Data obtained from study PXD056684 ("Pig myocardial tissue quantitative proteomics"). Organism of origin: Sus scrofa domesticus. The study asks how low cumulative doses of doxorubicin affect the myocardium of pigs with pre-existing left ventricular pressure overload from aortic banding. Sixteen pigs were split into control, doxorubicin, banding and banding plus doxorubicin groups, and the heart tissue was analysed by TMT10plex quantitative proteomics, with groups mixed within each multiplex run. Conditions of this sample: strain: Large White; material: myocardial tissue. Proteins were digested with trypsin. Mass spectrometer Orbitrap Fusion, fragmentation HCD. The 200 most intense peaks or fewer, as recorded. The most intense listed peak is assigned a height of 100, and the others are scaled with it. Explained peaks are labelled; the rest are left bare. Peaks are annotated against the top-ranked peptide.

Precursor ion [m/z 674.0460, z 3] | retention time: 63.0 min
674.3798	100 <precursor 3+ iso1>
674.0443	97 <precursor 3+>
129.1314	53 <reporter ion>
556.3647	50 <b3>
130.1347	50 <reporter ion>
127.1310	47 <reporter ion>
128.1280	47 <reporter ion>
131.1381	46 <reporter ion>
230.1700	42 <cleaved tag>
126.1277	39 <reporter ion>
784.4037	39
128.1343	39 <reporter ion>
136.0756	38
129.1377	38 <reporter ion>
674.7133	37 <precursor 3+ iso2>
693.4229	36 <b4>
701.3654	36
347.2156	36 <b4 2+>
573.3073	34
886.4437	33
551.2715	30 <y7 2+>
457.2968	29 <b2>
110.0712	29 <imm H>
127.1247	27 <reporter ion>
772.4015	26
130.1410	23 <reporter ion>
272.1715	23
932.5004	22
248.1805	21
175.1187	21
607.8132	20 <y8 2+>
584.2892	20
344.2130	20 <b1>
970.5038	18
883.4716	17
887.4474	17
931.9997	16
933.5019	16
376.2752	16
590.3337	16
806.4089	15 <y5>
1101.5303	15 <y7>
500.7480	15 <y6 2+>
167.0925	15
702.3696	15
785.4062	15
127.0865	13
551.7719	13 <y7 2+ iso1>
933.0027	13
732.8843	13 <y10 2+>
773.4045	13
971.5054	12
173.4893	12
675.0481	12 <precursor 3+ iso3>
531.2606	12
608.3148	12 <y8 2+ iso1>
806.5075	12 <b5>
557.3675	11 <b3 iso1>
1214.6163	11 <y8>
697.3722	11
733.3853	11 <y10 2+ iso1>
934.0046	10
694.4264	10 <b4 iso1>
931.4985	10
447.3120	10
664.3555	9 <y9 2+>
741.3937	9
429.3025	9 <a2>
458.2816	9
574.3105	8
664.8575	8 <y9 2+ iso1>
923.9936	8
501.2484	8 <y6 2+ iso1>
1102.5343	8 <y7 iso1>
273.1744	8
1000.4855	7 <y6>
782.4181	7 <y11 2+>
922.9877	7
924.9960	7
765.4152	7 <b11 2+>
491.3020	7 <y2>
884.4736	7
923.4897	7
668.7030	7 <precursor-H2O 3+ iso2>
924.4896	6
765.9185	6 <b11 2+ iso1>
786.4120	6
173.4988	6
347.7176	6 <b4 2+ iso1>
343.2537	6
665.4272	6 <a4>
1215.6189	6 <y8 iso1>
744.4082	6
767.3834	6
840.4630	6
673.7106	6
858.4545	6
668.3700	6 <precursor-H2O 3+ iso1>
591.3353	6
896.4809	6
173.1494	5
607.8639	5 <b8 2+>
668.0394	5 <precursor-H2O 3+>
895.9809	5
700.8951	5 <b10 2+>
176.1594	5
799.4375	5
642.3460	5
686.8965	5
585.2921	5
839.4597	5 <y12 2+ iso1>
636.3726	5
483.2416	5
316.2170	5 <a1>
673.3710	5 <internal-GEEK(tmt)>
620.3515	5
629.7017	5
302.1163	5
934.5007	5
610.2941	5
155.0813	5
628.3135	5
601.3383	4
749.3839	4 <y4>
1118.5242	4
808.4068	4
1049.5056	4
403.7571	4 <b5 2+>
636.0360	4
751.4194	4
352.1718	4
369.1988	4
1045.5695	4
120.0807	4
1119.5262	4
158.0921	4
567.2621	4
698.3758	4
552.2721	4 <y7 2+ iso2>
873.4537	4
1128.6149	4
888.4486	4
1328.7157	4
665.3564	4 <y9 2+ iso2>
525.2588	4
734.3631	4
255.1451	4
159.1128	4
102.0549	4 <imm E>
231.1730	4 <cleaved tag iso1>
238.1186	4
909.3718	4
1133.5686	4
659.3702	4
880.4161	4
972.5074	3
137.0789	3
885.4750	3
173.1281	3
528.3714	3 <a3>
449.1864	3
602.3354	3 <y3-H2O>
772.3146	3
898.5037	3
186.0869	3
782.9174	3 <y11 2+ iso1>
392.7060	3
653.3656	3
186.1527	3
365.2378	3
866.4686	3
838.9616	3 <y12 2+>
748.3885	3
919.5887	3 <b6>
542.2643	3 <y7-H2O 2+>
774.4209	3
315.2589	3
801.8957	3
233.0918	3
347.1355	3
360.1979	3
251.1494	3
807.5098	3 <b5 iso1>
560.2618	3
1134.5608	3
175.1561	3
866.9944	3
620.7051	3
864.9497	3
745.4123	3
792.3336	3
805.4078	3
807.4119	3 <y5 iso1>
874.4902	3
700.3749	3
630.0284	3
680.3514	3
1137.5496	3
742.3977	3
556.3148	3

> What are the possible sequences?
(tmt)-NLVHIITH(cam)GEEK(tmt)D
Probability correct: 90%

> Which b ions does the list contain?
b1, b2, b3, b4, b5, b6, b8, b10 and b11.

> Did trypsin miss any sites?
Missed after K12; count 1.

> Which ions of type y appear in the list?
y2, y4, y5, y6, y7, y8, y9, y10, y11 and y12.